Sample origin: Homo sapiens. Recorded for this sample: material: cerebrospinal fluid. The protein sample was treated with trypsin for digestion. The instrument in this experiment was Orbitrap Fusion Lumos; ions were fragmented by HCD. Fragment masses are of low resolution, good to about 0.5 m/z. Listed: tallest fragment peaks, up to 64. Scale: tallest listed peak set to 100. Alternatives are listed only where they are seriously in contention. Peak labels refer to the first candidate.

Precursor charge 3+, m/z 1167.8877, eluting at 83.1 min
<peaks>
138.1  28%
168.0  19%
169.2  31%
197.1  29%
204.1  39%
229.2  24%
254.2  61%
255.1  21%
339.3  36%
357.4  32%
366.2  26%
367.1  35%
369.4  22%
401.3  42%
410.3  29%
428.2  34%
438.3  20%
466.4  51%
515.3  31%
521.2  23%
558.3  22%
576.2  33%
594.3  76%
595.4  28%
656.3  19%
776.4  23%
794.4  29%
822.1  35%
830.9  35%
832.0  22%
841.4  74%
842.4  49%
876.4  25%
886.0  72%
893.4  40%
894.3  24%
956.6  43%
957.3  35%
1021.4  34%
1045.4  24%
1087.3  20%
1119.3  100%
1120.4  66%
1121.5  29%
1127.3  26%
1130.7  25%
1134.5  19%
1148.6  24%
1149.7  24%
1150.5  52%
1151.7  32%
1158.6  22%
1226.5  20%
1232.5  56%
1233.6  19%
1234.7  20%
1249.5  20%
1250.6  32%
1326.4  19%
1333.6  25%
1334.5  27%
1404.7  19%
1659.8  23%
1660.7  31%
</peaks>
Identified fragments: nothing assigned
ID: no confident match